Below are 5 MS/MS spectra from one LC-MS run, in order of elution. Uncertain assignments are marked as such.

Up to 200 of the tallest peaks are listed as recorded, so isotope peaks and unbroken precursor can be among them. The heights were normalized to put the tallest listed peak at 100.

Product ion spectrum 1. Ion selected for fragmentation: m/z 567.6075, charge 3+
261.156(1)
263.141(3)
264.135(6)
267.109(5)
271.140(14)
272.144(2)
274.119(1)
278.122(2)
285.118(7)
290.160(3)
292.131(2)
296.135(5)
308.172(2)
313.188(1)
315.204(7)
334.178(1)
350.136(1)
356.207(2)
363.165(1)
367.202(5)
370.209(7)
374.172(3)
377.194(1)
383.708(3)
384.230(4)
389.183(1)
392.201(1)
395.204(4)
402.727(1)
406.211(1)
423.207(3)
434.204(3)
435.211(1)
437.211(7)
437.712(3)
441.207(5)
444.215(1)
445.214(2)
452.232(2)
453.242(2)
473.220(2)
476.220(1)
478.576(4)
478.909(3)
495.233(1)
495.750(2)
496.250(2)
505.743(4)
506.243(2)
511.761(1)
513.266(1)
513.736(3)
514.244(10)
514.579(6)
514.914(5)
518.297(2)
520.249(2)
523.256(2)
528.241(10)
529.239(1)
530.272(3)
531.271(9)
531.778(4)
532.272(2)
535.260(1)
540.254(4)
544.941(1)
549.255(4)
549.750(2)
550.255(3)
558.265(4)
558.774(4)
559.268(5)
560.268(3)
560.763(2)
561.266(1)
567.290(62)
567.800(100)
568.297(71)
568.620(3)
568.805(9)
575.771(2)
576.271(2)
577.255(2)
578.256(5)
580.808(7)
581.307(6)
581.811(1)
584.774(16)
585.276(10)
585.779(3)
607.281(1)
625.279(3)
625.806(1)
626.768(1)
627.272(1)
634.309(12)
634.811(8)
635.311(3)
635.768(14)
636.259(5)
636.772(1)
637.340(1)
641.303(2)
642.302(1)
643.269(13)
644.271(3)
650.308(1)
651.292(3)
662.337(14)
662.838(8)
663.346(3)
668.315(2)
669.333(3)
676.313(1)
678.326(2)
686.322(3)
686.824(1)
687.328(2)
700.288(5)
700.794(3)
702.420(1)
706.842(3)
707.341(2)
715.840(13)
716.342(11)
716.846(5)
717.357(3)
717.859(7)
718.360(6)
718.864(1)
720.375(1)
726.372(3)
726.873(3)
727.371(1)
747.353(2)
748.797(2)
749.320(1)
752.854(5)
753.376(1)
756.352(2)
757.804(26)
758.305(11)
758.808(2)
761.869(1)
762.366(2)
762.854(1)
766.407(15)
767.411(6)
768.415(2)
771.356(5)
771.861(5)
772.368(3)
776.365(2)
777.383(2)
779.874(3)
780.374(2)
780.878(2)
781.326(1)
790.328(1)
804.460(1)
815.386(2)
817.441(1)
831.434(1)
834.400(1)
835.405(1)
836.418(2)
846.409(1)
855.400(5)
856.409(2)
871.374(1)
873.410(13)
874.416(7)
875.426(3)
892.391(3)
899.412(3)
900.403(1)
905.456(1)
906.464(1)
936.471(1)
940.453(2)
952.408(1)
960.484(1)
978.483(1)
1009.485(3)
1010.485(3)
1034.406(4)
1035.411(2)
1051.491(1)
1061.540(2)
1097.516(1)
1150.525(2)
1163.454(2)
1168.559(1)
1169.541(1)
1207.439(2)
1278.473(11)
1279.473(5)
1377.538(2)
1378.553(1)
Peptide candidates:
1) AAQYVASHP[Oxidation]GEVC[Carbamidomethyl]PAK, probability 45%
2) AAQYVASHPGEVC[Carbamidomethyl]P[Oxidation]AK, probability 5%
3) something else, probability 50%
Measured neutral mass: 1699.801 Da
Labelled peaks, taking the likeliest candidate:
- 584.77: y11^2
- 271.14: b3
- 715.84: y13^2
- 873.41: y8
- 634.31: y12^2
- 716.34: y13^2 isotope
- 585.28: y11^2 isotope
- 634.81: y12^2 isotope
- 315.20: y3
- 874.42: y8 isotope
- 437.21: y8^2
- 771.36: y14-NH3^2
- 716.85: y13^2 2nd isotope
- 855.40: y8-H2O
- 296.14: internal-ASH
- 771.86: y14-NH3^2 isotope
- 540.25: y10-H2O^2
- 549.26: y10^2
- 395.20: internal-VASH
- 505.74: y9^2
- 772.37: y14-NH3^2 2nd isotope
- 875.43: y8 2nd isotope
- 585.78: y11^2 2nd isotope
- 779.87: y14^2
- 706.84: y13-H2O^2
- 635.31: y12^2 2nd isotope
- 437.71: y8^2 isotope
- 686.32: y6-NH3
- 434.20: b4
- 707.34: y13-H2O^2 isotope
- 506.24: y9^2 isotope
- 856.41: y8-H2O isotope
- 815.39: y15^2
- 575.77: y11-H2O^2
- 780.37: y14^2 isotope
- 576.27: y11-H2O^2 isotope
- 687.33: y6-NH3 isotope
- 780.88: y14^2 2nd isotope
- 272.14: b3 isotope
- 520.25: y14^3
- 1150.53: y11-H2O
- 406.21: a4
- 363.17: internal-AQY
- 334.18: internal-YVA
- 1097.52: y10
- 435.21: b4 isotope
- 1168.56: y11

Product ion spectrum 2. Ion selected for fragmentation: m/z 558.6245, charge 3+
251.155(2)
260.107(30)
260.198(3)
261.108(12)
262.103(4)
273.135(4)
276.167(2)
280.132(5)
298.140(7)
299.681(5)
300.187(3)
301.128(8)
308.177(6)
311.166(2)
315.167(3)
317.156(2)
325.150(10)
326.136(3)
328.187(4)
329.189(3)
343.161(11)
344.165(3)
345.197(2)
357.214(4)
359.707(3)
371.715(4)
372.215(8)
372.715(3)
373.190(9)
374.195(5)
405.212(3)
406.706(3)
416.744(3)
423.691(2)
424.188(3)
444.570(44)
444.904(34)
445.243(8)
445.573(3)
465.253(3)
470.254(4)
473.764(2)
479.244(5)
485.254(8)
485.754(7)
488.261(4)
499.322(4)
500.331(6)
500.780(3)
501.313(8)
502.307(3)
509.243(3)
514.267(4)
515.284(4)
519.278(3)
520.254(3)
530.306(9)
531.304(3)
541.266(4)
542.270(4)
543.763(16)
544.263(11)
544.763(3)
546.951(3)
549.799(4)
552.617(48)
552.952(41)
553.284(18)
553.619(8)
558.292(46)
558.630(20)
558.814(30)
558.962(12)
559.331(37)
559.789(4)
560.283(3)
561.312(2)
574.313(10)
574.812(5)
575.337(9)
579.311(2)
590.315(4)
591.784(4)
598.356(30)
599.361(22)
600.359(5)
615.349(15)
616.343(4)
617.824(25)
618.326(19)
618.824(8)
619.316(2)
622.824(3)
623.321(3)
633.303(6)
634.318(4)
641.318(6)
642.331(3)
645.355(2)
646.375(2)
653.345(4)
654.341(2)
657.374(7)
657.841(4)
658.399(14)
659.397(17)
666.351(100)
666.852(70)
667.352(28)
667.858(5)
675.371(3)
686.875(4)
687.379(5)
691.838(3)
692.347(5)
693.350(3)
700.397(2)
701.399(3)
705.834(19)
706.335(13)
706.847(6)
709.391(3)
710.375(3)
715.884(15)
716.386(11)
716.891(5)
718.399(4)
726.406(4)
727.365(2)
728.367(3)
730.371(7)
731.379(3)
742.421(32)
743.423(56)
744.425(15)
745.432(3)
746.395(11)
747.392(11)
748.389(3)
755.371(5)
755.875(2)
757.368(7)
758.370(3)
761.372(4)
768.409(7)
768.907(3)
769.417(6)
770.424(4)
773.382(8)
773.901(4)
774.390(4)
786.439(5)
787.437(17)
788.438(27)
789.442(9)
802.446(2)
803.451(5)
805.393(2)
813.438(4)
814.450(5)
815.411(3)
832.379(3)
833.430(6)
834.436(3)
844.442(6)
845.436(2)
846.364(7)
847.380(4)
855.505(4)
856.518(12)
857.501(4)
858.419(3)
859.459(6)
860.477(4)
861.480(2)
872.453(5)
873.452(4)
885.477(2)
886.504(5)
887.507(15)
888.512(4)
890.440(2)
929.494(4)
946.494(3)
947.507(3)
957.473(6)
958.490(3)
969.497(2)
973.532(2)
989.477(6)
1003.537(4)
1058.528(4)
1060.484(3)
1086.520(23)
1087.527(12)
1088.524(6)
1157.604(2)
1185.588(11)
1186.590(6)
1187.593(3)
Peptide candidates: not identified
Measured neutral mass: 1672.852 Da

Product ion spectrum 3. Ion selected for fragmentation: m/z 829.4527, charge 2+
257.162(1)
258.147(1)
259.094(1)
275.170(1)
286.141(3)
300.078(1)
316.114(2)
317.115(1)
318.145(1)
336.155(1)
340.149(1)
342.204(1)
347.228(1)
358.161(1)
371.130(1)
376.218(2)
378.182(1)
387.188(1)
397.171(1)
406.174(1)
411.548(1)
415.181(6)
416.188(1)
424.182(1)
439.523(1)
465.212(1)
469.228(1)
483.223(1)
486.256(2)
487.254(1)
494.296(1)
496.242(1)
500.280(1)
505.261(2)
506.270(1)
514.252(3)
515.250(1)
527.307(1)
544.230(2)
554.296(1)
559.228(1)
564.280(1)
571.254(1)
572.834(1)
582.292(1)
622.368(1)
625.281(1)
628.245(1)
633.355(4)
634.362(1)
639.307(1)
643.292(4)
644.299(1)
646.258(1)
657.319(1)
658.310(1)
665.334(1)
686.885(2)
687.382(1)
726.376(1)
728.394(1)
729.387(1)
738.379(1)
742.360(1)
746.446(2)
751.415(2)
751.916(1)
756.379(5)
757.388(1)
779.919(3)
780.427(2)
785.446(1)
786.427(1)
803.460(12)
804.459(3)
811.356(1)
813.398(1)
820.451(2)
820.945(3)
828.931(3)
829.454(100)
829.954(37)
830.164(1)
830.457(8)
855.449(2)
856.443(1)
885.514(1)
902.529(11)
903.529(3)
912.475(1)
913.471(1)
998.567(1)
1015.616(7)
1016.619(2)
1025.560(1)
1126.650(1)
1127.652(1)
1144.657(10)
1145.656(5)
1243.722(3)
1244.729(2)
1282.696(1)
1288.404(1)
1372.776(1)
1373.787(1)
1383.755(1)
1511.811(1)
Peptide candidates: no peptide assigned
Measured neutral mass: 1656.891 Da

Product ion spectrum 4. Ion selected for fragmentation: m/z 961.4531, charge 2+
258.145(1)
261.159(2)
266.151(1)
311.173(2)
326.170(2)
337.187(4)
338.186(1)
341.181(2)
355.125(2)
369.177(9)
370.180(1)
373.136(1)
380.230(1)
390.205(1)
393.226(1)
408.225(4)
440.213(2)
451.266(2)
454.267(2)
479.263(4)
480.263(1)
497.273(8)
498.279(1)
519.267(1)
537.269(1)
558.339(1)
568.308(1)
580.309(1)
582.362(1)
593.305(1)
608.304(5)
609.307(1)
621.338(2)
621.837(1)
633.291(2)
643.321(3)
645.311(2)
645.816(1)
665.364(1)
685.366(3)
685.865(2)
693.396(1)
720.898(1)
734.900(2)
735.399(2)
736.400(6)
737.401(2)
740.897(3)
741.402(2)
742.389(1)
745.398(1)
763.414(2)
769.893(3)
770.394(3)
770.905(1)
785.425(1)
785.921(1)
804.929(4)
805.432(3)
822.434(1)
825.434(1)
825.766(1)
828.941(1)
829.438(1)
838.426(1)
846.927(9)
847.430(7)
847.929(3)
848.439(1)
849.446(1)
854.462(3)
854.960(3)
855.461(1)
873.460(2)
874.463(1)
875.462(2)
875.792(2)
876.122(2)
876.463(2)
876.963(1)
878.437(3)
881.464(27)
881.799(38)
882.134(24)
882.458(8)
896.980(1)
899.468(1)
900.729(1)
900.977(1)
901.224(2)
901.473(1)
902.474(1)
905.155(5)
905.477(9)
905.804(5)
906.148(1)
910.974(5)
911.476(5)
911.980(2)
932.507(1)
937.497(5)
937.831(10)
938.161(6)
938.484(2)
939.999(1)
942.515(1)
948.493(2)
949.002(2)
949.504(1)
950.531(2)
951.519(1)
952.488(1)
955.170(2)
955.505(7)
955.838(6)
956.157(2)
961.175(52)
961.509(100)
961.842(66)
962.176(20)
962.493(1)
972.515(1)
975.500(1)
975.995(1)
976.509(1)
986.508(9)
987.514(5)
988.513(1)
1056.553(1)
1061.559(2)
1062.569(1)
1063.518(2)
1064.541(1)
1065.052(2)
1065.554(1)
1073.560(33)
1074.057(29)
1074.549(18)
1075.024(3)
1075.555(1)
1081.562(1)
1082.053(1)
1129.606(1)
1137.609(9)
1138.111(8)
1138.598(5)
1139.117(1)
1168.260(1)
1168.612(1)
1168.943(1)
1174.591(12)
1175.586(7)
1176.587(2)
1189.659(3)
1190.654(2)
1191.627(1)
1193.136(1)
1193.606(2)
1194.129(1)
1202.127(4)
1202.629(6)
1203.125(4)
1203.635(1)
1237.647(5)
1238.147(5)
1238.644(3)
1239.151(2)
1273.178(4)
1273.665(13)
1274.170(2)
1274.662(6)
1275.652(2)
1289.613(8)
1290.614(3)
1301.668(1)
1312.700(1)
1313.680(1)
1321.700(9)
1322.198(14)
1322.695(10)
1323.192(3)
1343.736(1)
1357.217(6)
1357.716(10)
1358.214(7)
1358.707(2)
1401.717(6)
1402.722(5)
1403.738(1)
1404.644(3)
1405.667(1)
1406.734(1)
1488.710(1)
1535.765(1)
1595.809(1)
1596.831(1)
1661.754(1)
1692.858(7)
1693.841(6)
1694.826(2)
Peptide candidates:
1) FIEQDPEGQN[Deamidated]GLEAAFR, probability 70%
2) something else, probability 30%
Measured neutral mass: 1920.892 Da
Labelled peaks:
- 1289.61: y12
- 1290.61: y12 isotope
- 878.44: y8
- 1404.64: y13
- 763.41: y7
- 1063.52: y10
- 261.16: b2
- 645.31: y12^2
- 633.29: b5
- 745.40: y7-H2O
- 390.21: b3
- 645.82: y12^2 isotope
- 393.23: y3
- 1661.75: y15
- 593.31: y5

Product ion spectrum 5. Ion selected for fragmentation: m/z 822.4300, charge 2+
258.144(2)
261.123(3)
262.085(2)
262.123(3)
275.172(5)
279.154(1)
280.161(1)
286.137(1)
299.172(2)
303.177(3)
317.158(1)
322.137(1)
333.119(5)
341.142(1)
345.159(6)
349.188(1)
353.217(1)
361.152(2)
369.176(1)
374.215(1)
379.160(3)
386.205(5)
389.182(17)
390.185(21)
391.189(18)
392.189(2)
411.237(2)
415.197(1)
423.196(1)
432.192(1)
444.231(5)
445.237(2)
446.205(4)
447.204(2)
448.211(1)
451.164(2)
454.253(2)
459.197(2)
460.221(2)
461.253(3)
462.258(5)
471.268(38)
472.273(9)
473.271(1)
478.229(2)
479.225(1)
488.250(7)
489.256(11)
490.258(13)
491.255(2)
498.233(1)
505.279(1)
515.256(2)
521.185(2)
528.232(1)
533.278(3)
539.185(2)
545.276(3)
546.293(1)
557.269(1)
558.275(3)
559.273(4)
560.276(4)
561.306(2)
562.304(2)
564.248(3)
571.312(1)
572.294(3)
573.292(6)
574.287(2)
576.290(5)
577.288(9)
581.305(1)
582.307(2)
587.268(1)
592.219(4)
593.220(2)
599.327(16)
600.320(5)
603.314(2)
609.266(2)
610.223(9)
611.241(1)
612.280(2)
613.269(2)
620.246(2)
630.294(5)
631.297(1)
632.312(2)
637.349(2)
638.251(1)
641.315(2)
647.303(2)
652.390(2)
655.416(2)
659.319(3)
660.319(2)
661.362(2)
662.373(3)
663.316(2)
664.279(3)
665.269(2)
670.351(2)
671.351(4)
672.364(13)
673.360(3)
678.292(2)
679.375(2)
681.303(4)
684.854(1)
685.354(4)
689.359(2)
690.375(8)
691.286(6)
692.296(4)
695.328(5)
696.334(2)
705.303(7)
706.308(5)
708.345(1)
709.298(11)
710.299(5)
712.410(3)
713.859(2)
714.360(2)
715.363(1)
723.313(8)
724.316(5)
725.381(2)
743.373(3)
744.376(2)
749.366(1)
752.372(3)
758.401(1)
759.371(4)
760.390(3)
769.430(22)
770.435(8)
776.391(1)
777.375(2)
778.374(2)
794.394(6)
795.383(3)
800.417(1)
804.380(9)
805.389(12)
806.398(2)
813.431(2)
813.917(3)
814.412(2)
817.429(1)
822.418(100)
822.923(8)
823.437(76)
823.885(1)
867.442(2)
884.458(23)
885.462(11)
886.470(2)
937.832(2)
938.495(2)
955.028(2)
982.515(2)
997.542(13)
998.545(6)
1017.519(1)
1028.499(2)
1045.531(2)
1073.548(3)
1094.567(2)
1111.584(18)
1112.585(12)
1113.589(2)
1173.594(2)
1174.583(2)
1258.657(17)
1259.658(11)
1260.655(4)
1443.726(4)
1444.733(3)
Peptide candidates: unknown
Measured neutral mass: 1642.845 Da

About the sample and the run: Protein digestion was performed with trypsin. Recorded with HCD fragmentation (instrument: Orbitrap Exploris 480).